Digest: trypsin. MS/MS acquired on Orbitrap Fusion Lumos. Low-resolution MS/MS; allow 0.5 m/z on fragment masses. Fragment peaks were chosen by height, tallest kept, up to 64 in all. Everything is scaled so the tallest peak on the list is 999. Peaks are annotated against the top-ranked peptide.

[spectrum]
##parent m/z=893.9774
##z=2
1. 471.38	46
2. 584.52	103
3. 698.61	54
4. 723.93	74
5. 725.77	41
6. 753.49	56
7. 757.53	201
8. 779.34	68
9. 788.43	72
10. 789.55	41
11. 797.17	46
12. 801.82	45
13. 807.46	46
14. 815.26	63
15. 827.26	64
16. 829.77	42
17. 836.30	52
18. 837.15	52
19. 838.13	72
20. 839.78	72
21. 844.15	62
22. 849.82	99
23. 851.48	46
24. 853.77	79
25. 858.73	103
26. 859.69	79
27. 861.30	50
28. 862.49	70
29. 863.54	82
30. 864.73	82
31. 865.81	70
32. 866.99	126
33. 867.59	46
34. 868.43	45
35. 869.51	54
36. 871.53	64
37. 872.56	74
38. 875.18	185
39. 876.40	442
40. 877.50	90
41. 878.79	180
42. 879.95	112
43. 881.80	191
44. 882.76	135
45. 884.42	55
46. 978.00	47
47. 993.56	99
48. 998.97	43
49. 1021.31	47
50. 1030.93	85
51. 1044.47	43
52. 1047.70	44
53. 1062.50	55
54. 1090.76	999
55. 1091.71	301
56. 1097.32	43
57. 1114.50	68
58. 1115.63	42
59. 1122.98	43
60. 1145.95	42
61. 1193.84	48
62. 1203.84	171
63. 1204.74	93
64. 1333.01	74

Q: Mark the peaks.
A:
757.53  y_6
993.56  y_8 +HV
1090.76  y_9 +P
1203.84  y_10 +L
1333.01  y_11 +E
584.52  b_5
1030.93  b_9
1193.84  b_10 +Y
1091.71  y_9 M+1
1204.74  y_10 M+1

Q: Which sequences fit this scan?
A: LVELELPHVYYNAAR
Estimated probability: 99%

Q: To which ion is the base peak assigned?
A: It is y_9 at m/z 1090.76: the last 9 residues (PHVYYNAAR), charge 1+.